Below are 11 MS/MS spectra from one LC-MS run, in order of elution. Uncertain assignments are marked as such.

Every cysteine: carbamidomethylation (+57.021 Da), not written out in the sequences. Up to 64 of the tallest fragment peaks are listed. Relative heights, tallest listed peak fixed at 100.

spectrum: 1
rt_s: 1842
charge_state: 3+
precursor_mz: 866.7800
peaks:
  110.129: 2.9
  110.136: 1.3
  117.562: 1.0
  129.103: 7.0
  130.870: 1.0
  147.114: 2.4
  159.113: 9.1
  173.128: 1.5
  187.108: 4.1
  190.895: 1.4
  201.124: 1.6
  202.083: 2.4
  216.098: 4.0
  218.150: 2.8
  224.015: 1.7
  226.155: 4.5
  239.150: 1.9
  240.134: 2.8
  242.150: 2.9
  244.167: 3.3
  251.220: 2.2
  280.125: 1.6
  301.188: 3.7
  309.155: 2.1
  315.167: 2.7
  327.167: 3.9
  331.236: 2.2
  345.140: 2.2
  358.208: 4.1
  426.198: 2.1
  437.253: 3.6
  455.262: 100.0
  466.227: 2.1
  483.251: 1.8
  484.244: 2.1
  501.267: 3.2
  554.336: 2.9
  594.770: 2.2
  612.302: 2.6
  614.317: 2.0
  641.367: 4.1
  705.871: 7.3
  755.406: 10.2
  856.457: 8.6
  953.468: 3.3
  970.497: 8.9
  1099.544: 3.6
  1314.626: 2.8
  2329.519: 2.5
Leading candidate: SVSNLQKPTQSISQENTNSVPGGPK picked at isotope +1, probability 90%
Modified residues: none
Protein match: Protein PRRC2B (PRRC2B, Q5JSZ5)
Protein positions: 118-142
Measured neutral mass: 2597.318 Da (M+1 peak)
Residues the ladder does not order: S1-V2, S3-L5, Q6-I12, S13-Q14
Fragment matches:
129.10: y1-H2O
147.11: y1
159.11: a2
173.13: internal SI-CO
187.11: b2
201.12: internal SI
202.08: internal SN
216.10: internal QS
226.16: y2-H2O
242.15: internal LQ
244.17: y2
301.19: y3
309.16: internal PGGP
315.17: internal SNL
327.17: internal PTQ
345.14: internal SQE
358.21: y4
455.26: y5
483.25: b5-H2O
484.24: b5-NH3
501.27: b5
554.34: y6
612.30: b6-NH3
614.32: internal PTQSIS
641.37: y7
755.41: y8
856.46: y9
953.47: y10-NH3
970.50: y10
1099.54: y11
1314.63: y13

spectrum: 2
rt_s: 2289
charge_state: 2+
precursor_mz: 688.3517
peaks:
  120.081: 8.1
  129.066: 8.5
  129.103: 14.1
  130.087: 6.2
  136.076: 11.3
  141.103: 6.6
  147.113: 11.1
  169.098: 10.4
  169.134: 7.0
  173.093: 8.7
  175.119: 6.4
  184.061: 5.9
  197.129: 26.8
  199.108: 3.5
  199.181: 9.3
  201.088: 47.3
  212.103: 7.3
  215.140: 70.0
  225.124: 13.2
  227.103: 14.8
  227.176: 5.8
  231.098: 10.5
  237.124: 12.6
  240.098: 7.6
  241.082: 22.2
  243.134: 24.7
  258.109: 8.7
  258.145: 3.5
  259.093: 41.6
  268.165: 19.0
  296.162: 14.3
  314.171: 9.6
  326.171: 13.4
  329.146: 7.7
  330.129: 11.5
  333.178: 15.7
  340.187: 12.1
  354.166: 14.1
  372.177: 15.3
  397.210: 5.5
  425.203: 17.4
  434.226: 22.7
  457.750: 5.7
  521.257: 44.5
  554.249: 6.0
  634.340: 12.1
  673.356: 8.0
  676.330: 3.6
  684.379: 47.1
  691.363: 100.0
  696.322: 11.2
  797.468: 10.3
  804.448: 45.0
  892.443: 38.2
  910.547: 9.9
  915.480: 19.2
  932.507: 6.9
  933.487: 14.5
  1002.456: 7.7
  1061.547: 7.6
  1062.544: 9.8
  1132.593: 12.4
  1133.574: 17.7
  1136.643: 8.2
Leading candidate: ELAEQ(deam)LGLSTGEK, probability 99%
Modified residues: deamidation on Q5
Protein match: Eukaryotic translation initiation factor 3 subunit G (EIF3G, O75821)
Protein positions: 181-193
Measured neutral mass: 1374.689 Da
Residues the ladder does not order: E1-L2, G11-E12
Fragment matches:
129.10: y1-H2O
130.09: y1-NH3
147.11: y1
173.09: internal AE-CO
201.09: internal AE
215.14: a2
225.12: b2-H2O
231.10: internal EQ(deam)-CO
241.08: internal EQ(deam)-H2O
243.13: b2
258.15: y2-H2O
259.09: internal EQ(deam)
296.16: b3-H2O
314.17: b3
330.13: internal AEQ(deam)
333.18: y3
354.17: internal EQ(deam)L-H2O
372.18: internal EQ(deam)L
425.20: b4-H2O
434.23: y4
521.26: y5
554.25: b5-H2O
634.34: y6
673.36: y7-H2O
691.36: y7
804.45: y8
915.48: y9-H2O
933.49: y9
1133.57: y11

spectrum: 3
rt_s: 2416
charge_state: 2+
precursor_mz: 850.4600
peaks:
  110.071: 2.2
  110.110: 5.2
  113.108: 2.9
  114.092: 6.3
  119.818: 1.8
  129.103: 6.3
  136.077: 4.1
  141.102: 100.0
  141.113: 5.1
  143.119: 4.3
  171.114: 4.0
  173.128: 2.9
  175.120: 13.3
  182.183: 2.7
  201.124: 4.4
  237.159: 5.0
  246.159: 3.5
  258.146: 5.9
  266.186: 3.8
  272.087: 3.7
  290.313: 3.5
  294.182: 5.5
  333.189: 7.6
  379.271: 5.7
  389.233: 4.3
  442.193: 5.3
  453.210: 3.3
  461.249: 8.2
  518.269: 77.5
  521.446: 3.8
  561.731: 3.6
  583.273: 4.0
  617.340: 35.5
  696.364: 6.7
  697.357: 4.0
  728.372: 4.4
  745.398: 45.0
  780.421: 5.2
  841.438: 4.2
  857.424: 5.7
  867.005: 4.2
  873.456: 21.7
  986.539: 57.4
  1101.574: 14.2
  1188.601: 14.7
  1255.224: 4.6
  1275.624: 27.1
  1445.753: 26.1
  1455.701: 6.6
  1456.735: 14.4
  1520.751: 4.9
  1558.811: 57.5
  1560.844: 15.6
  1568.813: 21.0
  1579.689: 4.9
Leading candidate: (ac)-VIGLSSDLQQVGGASAR, probability 90%
Modified residues: acetylation on the N-terminus
Protein match: Eukaryotic translation initiation factor 3 subunit F (EIF3F, O00303)
Protein positions: 262-278
Measured neutral mass: 1698.905 Da
Residues the ladder does not order: G3-L4, G13-A14
Fragment matches:
114.09: a1
143.12: internal IG-CO
171.11: internal IG
173.13: internal LS-CO
175.12: y1
201.12: internal LS
237.16: b2-H2O
246.16: y2
258.15: internal GLS
294.18: b3-H2O
333.19: y3
461.25: y5
518.27: y6
617.34: y7
696.36: b7-H2O
728.37: y8-NH3
745.40: y8
841.44: precursor-H2O^2
873.46: y9
986.54: y10
1101.57: y11
1188.60: y12
1275.62: y13
1445.75: y15
1558.81: y16

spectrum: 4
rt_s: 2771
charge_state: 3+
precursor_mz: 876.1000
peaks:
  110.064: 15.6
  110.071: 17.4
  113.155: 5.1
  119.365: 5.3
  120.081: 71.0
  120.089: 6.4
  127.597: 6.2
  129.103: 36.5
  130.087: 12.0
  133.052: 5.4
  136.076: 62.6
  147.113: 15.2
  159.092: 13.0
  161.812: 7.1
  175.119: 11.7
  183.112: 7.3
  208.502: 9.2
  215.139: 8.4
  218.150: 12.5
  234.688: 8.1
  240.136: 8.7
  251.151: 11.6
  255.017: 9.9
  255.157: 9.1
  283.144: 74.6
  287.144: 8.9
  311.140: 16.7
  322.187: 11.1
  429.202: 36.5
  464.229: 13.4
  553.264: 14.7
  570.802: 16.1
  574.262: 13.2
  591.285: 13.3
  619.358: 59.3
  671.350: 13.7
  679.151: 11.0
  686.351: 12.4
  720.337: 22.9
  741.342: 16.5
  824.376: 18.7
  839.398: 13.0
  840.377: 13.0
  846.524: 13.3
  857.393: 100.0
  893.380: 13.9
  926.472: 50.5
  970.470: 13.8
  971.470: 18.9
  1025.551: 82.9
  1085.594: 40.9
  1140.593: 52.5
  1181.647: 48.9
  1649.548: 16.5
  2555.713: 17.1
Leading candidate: FYQNNKDFIDSLGLLHEQNMAK picked at isotope +1, probability 90%
Modified residues: none
Protein match: Eukaryotic translation initiation factor 3 subunit M (EIF3M, Q7L2H7)
Protein positions: 255-276
Measured neutral mass: 2625.278 Da (M+1 peak)
Residues the ladder does not order: F1-Y2, Q3-L12, G13-L14, Q18-M20
Fragment matches:
110.07: imm H
120.08: imm F
129.10: y1-H2O
130.09: y1-NH3
136.08: imm Y
147.11: y1
218.15: y2
251.15: internal LH
283.14: a2
311.14: b2
429.20: y7^2
570.80: y10^2
574.26: y5-NH3
591.29: y5
720.34: y6
840.38: y7-NH3
857.39: y7
893.38: b7-NH3
970.47: y8
971.47: y8 isotope
1140.59: y10

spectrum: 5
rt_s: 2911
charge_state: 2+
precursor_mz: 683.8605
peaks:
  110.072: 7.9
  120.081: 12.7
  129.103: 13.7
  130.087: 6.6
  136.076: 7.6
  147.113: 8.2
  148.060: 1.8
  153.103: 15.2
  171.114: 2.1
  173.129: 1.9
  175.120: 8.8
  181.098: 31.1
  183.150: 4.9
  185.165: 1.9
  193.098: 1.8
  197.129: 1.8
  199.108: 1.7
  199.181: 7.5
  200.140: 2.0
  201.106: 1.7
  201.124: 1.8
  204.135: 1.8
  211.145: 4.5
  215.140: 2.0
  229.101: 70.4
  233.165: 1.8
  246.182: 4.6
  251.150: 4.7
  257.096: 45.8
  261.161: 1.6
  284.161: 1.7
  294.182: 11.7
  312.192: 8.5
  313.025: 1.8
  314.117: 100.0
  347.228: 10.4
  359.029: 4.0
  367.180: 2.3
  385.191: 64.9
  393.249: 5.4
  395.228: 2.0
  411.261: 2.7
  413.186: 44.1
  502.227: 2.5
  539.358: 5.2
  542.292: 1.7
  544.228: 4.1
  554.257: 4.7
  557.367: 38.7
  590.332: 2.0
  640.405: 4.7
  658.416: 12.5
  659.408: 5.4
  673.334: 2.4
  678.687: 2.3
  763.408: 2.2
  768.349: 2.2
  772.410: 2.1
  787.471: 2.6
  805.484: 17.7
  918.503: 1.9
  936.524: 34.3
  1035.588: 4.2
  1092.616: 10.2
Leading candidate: (ac)-TMGVMFTPLTVK, probability 99%
Modified residues: acetylation on the N-terminus
Protein match: Eukaryotic translation initiation factor 3 subunit F (EIF3F, O00303)
Protein positions: 227-238
Measured neutral mass: 1365.706 Da
Residues the ladder does not order: T1-M2, P8-L9
Fragment matches:
120.08: imm F
129.10: y1-H2O
130.09: y1-NH3
147.11: y1
171.11: internal TP-CO
173.13: internal TV-CO
181.10: internal TP-H2O
183.15: internal PL-CO
197.13: internal LT-H2O
199.11: internal TP
201.12: internal TV
211.15: internal PL
215.14: internal LT
246.18: y2
257.10: b2-H2O
294.18: internal TPL-H2O
312.19: internal TPL
314.12: b3-H2O
347.23: y3
411.26: internal PLTV
413.19: b4-H2O
539.36: y5-H2O
544.23: b5-H2O
557.37: y5
640.41: y6-H2O
658.42: y6
787.47: y7-H2O
805.48: y7
936.52: y8
1035.59: y9
1092.62: y10

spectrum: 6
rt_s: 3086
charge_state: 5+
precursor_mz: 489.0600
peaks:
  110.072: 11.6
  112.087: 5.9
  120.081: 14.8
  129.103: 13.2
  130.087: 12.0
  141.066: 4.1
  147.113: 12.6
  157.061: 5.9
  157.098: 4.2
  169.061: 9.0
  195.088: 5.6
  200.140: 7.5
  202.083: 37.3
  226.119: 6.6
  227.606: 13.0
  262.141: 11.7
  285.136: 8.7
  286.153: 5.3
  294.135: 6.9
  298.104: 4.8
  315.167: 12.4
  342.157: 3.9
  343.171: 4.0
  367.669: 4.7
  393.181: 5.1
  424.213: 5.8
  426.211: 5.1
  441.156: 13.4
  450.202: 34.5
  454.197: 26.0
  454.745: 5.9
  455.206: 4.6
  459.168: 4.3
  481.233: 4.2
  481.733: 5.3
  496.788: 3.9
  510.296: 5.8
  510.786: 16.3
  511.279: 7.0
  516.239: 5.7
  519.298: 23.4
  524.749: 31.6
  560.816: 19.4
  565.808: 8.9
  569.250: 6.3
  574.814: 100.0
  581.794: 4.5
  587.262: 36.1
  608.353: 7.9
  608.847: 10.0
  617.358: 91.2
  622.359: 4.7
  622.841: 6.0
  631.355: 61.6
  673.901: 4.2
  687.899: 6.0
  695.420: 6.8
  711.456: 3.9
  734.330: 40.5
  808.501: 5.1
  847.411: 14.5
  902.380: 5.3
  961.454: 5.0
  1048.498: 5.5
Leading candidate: EGERPSLRLQ(deam)LLSNLFHGMDK, probability 70%; or EGERPSLRLQLLSNLFHGMDK picked at isotope +1, probability 25%
A deamidated peptide is hard to tell from a heavier isotope of the unmodified one.
Protein match: Eukaryotic translation initiation factor 3 subunit M (EIF3M, Q7L2H7)
Protein positions: 95-115
Measured neutral mass: 2440.264 Da
Fragment matches (first sequence):
110.07: imm H
112.09: imm R-NH3
120.08: imm F
129.10: y1-H2O
130.09: y1-NH3
147.11: y1
169.06: b2-H2O
227.61: b4-H2O^2
262.14: y2
285.14: b5^2
294.14: y5^2
298.10: b3-H2O
315.17: internal LSN
342.16: internal FHG
343.17: internal GER
367.67: y6^2
393.18: y3
424.21: y7^2
441.16: internal HGMD
450.20: y4
481.23: y8^2
510.79: b9-H2O^2
511.28: b9-NH3^2
516.24: y9-NH3^2
524.75: y9^2
569.25: y5-H2O
587.26: y5
734.33: y6
847.41: y7
961.45: y8
1048.50: y9

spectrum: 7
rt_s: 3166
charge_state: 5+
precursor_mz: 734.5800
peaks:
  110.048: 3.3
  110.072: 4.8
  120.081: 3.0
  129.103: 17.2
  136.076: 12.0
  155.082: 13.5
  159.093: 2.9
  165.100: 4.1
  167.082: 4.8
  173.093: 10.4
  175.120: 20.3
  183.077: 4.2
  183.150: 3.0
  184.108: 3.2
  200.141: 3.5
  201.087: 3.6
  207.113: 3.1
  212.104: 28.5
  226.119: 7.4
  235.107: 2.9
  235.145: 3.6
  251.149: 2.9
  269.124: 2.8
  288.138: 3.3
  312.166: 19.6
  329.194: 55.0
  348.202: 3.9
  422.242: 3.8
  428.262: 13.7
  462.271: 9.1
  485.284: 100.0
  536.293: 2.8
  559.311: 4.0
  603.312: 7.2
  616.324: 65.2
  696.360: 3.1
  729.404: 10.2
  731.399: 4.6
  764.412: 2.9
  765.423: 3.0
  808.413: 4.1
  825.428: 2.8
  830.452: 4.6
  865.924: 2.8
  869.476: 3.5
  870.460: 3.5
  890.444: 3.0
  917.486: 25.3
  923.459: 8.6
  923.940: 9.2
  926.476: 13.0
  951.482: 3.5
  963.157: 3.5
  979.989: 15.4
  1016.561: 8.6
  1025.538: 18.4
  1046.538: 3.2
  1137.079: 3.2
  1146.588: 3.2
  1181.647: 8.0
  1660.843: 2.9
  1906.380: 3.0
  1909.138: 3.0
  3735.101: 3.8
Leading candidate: EAPNPIHLTVDTSLQNGRM(ox)SIKAYVSTLMGVPGR, probability 90%
Modified residues: oxidation on M19
Protein match: Eukaryotic translation initiation factor 3 subunit F (EIF3F, O00303)
Protein positions: 193-226
Measured neutral mass: 3667.864 Da
Residues the ladder does not order: E1-A2, P3-S13, L14-Y24
Fragment matches:
110.07: imm H
136.08: imm Y
155.08: internal PG
165.10: y3^2
173.09: a2
175.12: y1
183.08: b2-H2O
184.11: internal PN-CO
200.14: internal KA
201.09: b2
207.11: internal AY-CO
212.10: internal PN
235.11: internal AY
251.15: internal IH
288.14: internal MGV
312.17: y3-NH3
329.19: y3
348.20: internal PIH
422.24: internal PNPI
428.26: y4
462.27: internal KAYV
485.28: y5
616.32: y6
729.40: y7
765.42: y21^3
830.45: y8
917.49: y9
1016.56: y10
1137.08: b21-H2O^2
1146.59: b32^3

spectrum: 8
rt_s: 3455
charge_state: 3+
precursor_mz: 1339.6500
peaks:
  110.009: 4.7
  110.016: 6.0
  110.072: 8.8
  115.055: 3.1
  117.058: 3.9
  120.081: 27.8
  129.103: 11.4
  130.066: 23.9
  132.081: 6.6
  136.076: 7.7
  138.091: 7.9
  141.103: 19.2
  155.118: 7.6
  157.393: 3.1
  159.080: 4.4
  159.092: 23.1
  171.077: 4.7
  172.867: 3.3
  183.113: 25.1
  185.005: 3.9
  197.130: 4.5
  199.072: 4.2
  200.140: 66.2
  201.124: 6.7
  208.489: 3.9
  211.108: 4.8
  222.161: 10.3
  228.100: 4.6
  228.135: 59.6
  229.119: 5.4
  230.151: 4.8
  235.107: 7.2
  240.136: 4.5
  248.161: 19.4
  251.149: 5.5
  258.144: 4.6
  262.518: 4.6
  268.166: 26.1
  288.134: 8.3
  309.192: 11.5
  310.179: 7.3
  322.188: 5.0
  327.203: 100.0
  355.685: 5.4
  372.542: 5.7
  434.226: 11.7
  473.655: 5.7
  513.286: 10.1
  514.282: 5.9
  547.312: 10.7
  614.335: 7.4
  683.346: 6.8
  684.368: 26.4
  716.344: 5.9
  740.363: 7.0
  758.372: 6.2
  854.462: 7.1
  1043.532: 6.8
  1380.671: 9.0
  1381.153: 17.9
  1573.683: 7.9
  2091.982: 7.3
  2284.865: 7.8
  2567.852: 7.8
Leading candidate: NLVWTSGISALDGEFQSASEVDFYIDKDMIHIADTK picked at isotope +1, probability 90%
Modified residues: none
Protein match: Eukaryotic translation initiation factor 3 subunit L (EIF3L, Q9Y262)
Protein positions: 499-534
Measured neutral mass: 4015.928 Da (M+1 peak)
Residues the ladder does not order: N1-L2, S6-G7, I8-K27, D28-I30, A33-D34, T35-K36
Fragment matches:
110.07: imm H
120.08: imm F
129.10: y1-H2O
136.08: imm Y
159.09: imm W
183.11: internal IS-H2O
200.14: a2
201.12: internal IS
211.11: b2-NH3
228.14: b2
229.12: internal LD
230.15: y2-H2O
240.14: internal SGI-H2O
248.16: y2
251.15: internal IH
258.14: internal SGI
288.13: internal WT
309.19: b3-H2O
310.18: b3-NH3
322.19: internal HIA
327.20: b3
434.23: y4
513.29: b4
547.31: y5
614.34: b5
683.35: b6-H2O
684.37: y6
740.36: b7-H2O
758.37: b7
1043.53: y9

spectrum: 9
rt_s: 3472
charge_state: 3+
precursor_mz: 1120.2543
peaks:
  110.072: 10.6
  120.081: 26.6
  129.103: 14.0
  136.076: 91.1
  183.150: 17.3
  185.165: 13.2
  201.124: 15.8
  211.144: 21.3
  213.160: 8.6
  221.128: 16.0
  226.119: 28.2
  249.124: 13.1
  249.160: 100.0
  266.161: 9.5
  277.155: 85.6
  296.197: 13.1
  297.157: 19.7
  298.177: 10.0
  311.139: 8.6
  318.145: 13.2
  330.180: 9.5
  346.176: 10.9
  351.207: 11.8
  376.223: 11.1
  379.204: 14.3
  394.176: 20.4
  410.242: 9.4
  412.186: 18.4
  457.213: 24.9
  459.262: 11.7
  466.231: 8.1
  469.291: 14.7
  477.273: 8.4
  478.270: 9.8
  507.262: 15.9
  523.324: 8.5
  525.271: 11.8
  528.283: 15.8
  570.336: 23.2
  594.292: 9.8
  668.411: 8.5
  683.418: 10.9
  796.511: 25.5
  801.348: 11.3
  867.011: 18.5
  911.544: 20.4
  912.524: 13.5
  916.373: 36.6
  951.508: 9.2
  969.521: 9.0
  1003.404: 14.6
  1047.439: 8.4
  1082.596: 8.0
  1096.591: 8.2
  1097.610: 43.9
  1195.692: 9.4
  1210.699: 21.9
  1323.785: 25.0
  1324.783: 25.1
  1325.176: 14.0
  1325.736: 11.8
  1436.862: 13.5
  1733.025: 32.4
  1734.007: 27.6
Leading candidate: YLVTFSPLMDTQDDPQAIIIWDILTGHKK, probability 99%
Modified residues: none
Protein match: Eukaryotic translation initiation factor 3 subunit B (EIF3B, P55884)
Protein positions: 387-415
Measured neutral mass: 3357.741 Da
Residues the ladder does not order: Y1-L2, F5-D10, T11-D14, P15-A17, G26-K29
Fragment matches:
110.07: imm H
120.08: imm F
129.10: y1-H2O
136.08: imm Y
183.15: internal PL-CO
185.17: internal LV-CO
201.12: internal VT
211.14: internal PL
213.16: internal LV
221.13: internal TF-CO
226.12: internal PQ
249.12: internal TF
249.16: a2
266.16: internal HK
277.16: b2
297.16: internal PQA
298.18: internal SPL
376.22: b3
410.24: internal PQAI
412.19: internal DPQA
457.21: internal PLMD
459.26: b4-H2O
469.29: y4
477.27: b4
523.32: internal PQAII
528.28: internal IIWD
570.34: y5
683.42: y6
796.51: y7
867.01: y15^2
911.54: y8
1096.59: y19^2
1097.61: y9
1210.70: y10
1323.79: y11
1324.78: y11 isotope
1436.86: y12
1733.03: y15

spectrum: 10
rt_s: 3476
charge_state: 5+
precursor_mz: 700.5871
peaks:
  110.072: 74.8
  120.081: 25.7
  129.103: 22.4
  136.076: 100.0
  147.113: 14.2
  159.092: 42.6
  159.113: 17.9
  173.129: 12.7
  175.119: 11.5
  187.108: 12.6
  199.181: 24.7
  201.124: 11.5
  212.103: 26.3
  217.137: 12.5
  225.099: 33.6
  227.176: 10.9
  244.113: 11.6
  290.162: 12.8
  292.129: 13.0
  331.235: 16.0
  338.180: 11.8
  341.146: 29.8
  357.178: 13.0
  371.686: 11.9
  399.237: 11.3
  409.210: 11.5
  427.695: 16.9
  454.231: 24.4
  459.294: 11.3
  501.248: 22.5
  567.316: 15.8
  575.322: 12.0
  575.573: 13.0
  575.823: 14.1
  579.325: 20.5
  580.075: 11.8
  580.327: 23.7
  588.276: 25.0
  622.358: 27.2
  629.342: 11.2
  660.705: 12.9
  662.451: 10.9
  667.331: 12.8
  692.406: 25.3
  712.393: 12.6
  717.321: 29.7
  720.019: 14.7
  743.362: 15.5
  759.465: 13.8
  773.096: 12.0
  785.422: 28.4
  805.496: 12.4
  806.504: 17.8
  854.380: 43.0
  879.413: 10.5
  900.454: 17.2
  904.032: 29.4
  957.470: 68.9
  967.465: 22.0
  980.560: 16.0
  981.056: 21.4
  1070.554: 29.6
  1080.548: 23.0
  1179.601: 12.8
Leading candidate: HSLYKMLGYFSLVGLLRLHSLLGDYYQAIK, probability 90%
Modified residues: none
Protein match: Eukaryotic translation initiation factor 3 subunit L (EIF3L, Q9Y262)
Protein positions: 263-292
Measured neutral mass: 3497.899 Da
Residues the ladder does not order: H1-S2, M6-V13, G14-L21, A28-I29
Fragment matches:
110.07: imm H
120.08: imm F
129.10: y1-H2O
136.08: imm Y
147.11: y1
173.13: internal SL-CO
199.18: internal LL-CO
201.12: internal SL
225.10: b2
227.18: internal LL
292.13: internal YQ
331.24: y3
338.18: b3
371.69: b6-H2O^2
459.29: y4
501.25: b4
622.36: y5
629.34: b5
743.36: b6-NH3
785.42: y6
900.45: y7
957.47: y8
980.56: y17^2
981.06: b17-H2O^2
1070.55: y9
Likely also present: VSPNELILGWYATGHDITEHSVLIHEYYSR (5+), giving y1 175.12, b2 187.11, y4 588.28, y5 717.32, y6 854.38, y7 967.47, y8 1080.55

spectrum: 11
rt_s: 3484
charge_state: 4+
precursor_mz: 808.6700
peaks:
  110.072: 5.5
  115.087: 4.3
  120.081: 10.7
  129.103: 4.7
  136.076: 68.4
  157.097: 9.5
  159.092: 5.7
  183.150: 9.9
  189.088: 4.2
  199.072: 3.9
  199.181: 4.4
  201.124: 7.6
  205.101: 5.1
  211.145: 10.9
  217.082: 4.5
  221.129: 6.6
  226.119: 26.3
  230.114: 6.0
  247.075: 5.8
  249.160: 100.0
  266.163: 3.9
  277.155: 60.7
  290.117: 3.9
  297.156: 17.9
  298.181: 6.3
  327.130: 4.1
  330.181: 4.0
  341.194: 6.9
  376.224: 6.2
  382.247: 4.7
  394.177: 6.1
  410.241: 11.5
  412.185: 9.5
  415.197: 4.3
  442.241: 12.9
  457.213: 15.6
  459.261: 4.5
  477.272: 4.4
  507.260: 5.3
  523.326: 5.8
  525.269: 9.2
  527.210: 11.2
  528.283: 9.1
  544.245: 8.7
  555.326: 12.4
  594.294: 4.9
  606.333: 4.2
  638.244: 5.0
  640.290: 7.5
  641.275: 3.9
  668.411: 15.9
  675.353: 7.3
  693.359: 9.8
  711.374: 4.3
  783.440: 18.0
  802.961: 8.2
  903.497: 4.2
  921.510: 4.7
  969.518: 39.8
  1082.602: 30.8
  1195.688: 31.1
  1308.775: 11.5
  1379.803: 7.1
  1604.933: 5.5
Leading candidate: YLVTFSPLMDTQDDPQAIIIWDILTGHK picked at isotope +1, probability 90%
Modified residues: none
Protein match: Eukaryotic translation initiation factor 3 subunit B (EIF3B, P55884)
Protein positions: 387-414
Measured neutral mass: 3230.651 Da (M+1 peak)
Residues the ladder does not order: Y1-L2, F5-S6, P7-L8, M9-D14, P15-Q16, G26-K28
Fragment matches:
110.07: imm H
120.08: imm F
129.10: y1-H2O
136.08: imm Y
159.09: imm W
183.15: internal PL-CO
189.09: internal DT-CO
199.07: internal DT-H2O
201.12: internal VT
211.15: internal PL
217.08: internal DT
226.12: internal PQ
230.11: internal TQ
247.08: internal MD
249.16: a2
266.16: y2-H2O
277.16: b2
297.16: internal PQA
341.19: y3
376.22: b3
410.24: internal PQAI
412.19: internal DPQA
415.20: internal IWD
442.24: y4
457.21: internal PLMD
459.26: b4-H2O
477.27: b4
523.33: internal PQAII
528.28: internal IIWD
555.33: y5
606.33: b5-H2O
668.41: y6
693.36: b6-H2O
711.37: b6
783.44: y7
802.96: y14^2
903.50: b8-H2O
921.51: b8
969.52: y8
1082.60: y9
1195.69: y10
1308.78: y11
1379.80: y12
1604.93: y14

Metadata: The biological material was derived from Homo sapiens. The digest was prepared with trypsin. Fragmentation type: HCD.